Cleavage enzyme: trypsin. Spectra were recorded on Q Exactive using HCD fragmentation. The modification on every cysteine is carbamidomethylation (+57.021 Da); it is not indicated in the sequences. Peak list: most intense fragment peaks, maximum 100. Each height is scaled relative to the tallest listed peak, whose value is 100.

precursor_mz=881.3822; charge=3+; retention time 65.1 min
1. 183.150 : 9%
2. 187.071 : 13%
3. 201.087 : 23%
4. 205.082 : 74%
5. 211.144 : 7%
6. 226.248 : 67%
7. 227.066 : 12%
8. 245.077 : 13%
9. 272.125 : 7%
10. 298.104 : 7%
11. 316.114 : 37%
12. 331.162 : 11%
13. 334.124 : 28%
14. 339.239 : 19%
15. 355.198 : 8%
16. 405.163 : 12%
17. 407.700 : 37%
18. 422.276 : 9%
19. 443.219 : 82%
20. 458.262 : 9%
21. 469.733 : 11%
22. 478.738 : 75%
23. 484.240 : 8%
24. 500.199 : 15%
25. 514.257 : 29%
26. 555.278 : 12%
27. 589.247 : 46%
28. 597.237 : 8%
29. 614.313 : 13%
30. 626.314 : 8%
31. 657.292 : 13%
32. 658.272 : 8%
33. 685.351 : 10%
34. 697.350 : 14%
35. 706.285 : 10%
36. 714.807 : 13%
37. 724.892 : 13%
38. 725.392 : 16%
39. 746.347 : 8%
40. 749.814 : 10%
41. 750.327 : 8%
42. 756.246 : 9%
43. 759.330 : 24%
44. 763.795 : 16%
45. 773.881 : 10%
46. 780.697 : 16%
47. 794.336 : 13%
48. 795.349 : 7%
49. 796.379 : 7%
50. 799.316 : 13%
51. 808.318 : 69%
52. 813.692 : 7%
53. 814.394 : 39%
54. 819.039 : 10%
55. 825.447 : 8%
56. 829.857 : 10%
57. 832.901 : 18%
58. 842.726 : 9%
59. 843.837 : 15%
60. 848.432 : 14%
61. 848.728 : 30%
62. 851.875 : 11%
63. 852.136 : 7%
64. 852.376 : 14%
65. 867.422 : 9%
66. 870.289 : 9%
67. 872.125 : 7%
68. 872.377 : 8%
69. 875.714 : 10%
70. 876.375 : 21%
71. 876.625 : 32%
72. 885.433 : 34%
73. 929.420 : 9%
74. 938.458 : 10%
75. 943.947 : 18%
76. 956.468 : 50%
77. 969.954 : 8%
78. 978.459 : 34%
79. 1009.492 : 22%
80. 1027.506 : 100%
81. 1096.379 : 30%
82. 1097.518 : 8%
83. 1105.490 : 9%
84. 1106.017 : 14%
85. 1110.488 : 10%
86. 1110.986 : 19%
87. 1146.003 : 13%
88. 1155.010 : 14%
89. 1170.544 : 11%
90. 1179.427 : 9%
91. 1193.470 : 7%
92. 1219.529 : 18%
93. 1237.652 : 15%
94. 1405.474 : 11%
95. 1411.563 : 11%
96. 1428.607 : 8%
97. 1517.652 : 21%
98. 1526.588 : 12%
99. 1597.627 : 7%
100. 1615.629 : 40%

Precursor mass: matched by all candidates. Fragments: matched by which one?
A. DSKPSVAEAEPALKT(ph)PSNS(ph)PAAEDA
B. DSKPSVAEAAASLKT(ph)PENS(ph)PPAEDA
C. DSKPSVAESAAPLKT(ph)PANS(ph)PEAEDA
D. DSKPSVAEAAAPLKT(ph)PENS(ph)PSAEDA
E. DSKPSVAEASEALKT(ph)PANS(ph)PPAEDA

Option D. Counting the matched b and y ions gives 12 for A, 19 for B, 10 for C, 26 for D and 12 for E.

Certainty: very high
Fragment annotation: 205.082 is y2 | 334.124 is y3 | 405.163 is y4 | 589.247 is y6 | 756.246 is y7 | 870.289 is y8 | 1096.379 is y10 | 1615.629 is y14 | 808.318 is y14++ | 843.837 is y15++ | 331.162 is b3 | 614.313 is b6 | 685.351 is b7 | 814.394 is b8 | 407.700 is b8++ | 885.433 is b9 | 443.219 is b9++ | 956.468 is b10 | 478.738 is b10++ | 1027.506 is b11 | 514.257 is b11++ | 1237.652 is b13 | 773.881 is b15++ | 943.947 is b18++ | 1155.010 is b22++ | 1219.529 is b23++ | 187.071 is y2-H2O | 316.114 is y3-H2O | 658.272 is y7-H3PO4 | 1179.427 is y11-H3PO4 | 1517.652 is y14-H3PO4 | 1597.627 is y14-H2O | 759.330 is y14-H3PO4++ | 799.316 is y14-H2O++ | 796.379 is b8-H2O | 867.422 is b9-H2O | 938.458 is b10-H2O | 469.733 is b10-H2O++ | 1009.492 is b11-H2O | 724.892 is b15-H3PO4++ | 978.459 is b19-H3PO4++ | 1110.488 is b21-H2O++ | 1110.986 is b21-NH3++ | 1106.017 is b22-H3PO4++ | 1146.003 is b22-H2O++ | 1170.544 is b23-H3PO4++ | 848.728 is prec-H3PO4+++ | 875.714 is prec-NH3+++ | 183.150 is internal PL-CO | 201.087 is internal AE | 211.144 is internal PL | 227.066 is internal ED-H2O | 245.077 is internal ED | 272.125 is internal AEA | 339.239 is internal PLK | 355.198 is internal PSVA | 484.240 is internal PSVAE | 500.199 is internal PSAED | 555.278 is internal PSVAEA | 746.347 is internal PLKT(ph)PE | 725.392 is b15-H3PO4++ isotope